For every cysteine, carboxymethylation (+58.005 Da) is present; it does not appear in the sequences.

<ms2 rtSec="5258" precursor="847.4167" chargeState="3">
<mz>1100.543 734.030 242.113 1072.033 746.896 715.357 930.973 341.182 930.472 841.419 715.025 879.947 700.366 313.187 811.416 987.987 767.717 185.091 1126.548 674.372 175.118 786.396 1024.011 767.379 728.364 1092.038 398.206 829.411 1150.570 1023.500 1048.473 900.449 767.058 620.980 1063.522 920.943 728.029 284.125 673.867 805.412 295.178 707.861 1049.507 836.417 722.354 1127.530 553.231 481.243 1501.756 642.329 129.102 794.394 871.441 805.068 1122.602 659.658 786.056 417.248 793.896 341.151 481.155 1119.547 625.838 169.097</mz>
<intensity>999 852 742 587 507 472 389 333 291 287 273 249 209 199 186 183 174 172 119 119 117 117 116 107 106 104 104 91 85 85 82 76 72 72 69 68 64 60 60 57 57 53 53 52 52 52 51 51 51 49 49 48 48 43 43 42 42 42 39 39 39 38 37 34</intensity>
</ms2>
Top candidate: (+27.99)-VGGVGPADTHEPLRPEAEPGELER - 0.85
Monoisotopic mass: 2539.2303 Da; Precursor error: -0.8 ppm; Cleavages seen: 17 of 23; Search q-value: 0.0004; Source protein: Myosin phosphatase Rho-interacting protein (MPRIP, Q6WCQ1); Species: Homo sapiens; Neutral mass: 2539.228 Da
Peak annotations: {"PA internal": 169.097, "y1": 175.118, "b2": 185.091, "b3": 242.113, "PAD internal": 284.125, "a4": 313.187, "b4": 341.182, "b5": 398.206, "y3": 417.248, "y6": 700.366, "b14^2": 707.861, "y13^2": 746.896, "y22^3": 786.056, "y23^3": 805.068, "y14^2": 811.416, "y7": 829.411, "prec-H2O^3": 841.419, "y15-NH3^2": 871.441, "y15^2": 879.947, "y8": 900.449, "b18^2": 920.943, "y16^2": 930.472, "y16^2 13C": 930.973, "y17^2": 987.987, "y18^2": 1023.500, "b11": 1048.473, "y19-NH3^2": 1063.522, "y19^2": 1072.033, "y20-NH3^2": 1092.038, "y20^2": 1100.543, "y10": 1126.548, "b12-H2O": 1127.530}

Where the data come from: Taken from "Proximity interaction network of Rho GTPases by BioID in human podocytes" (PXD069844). The sample is from Homo sapiens. Sample conditions: material: immortalized podocytes, streptavidin pulldown; treatment: BioID bait Rac1; genotype: nucleotide-free mutant. Digestion of the proteins employed trypsin. Acquisition instrument: Orbitrap Fusion.